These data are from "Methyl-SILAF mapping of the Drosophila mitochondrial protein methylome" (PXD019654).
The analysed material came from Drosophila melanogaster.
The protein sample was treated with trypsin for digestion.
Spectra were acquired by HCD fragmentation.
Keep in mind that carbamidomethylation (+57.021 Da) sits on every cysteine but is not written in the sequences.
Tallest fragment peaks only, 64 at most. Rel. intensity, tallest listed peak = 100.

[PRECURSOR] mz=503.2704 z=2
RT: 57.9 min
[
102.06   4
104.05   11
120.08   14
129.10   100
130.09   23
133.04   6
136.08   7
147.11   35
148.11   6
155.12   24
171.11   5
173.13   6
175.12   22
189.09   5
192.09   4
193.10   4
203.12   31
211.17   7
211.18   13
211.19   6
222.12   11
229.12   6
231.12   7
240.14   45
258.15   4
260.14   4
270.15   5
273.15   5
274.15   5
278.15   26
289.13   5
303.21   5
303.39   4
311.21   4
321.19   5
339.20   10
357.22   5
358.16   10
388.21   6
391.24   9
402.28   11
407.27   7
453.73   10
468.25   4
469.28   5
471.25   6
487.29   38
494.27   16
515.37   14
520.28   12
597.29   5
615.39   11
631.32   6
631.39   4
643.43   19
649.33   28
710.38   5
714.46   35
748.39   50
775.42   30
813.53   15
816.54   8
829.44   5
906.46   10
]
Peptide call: EKVEEIMK
Certainty: 99%
Mods: none; Molecular formula: C43H76N10O15S; Theoretical neutral mass: 1004.5212 Da; Precursor error: +5.0 ppm; Share of listed intensity explained: 48%; Cleavages seen: 6 of 7; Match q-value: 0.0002; Order taken from the database: E1-K2
Annotation:
  102.06 a1
  104.05 imm. M
  129.10 y1-H2O
  130.09 y1-NH3
  147.11 y1
  240.14 b2-H2O
  258.15 b2
  260.14 y2-H2O
  278.15 y2
  339.20 b3-H2O
  357.22 b3
  358.16 int VEE
  391.24 y3
  468.25 b4-H2O
  471.25 int VEEI
  494.27 p-H2O(2+)
  520.28 y4
  597.29 b5-H2O
  631.32 y5-H2O
  649.33 y5
  710.38 b6-H2O
  748.39 y6